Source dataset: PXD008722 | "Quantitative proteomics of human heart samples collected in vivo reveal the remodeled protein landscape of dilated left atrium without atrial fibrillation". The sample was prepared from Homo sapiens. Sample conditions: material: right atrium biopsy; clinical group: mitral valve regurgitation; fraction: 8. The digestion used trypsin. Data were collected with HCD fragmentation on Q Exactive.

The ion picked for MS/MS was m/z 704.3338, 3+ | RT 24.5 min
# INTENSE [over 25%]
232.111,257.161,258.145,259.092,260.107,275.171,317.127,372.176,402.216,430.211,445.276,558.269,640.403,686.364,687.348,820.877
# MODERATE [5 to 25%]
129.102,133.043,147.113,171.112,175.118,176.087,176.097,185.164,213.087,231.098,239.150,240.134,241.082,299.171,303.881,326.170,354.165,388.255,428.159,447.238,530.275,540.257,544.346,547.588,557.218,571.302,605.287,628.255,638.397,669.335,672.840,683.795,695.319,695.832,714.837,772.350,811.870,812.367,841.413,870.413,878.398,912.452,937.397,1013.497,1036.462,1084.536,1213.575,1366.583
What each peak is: 147.113 is y1 | 275.171 is y2 | 605.287 is y5 | 841.413 is y7 | 912.452 is y8 | 1013.497 is y9 | 1084.536 is y10 | 1213.575 is y11 | 714.837 is y13^2 | 772.350 is y14^2 | 820.877 is y15^2 | 870.413 is y16^2 | 259.092 is b2 | 372.176 is b3 | 129.102 is y1-H2O | 257.161 is y2-H2O | 258.145 is y2-NH3 | 811.870 is y15-H2O^2 | 812.367 is y15-NH3^2 | 241.082 is b2-H2O | 354.165 is b3-H2O | 695.319 is b13-H2O^2 | 231.098 is a2 | 557.218 is internal-PDSQE | 628.255 is internal-PDSQEA
Candidate: EEIVPDSQEATAHVSQDQK - confident, 99%
Modifications: none
Formula: C87H139N25O36
Protein: Cardiomyopathy-associated protein 5 (CMYA5, Q8N3K9)
Residues: 1207-1225
Organism: Homo sapiens
Observed mass: 2109.980 Da